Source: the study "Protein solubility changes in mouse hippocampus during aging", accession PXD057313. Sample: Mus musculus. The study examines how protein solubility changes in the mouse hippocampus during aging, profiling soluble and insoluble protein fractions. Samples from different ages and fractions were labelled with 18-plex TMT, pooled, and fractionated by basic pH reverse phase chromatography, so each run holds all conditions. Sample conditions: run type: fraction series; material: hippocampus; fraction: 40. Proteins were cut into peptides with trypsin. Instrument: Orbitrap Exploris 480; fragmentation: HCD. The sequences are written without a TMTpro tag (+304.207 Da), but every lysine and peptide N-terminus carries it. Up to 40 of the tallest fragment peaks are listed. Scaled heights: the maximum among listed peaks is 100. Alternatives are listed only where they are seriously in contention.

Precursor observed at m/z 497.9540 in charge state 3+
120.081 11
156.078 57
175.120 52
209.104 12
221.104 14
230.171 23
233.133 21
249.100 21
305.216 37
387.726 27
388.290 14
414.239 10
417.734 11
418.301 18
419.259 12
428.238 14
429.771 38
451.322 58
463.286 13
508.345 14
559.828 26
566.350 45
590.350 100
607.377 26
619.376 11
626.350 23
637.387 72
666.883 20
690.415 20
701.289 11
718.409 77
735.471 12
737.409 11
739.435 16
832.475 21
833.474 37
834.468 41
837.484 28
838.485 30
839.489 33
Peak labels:
mz,ion
451.322,y_1 +K
566.350,y_2 +D
637.387,y_3 +A
387.726,y_4++ +H
418.301,b_1 +L
590.350,b_3 +GD
718.409,b_4 +Q
428.238,b_5++ +H
619.376,y_3-H2O
690.415,a_4
305.216,tag ion
Best match: LGDQHADK
Posterior probability: 0.99
PTMs: only the fixed ones
Formula: C52[13C]14H108N14[15N]4O20
Explained intensity: 42%
Backbone bonds with an ion: 6 of 7
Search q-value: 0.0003
Residues the ladder does not order: G2-D3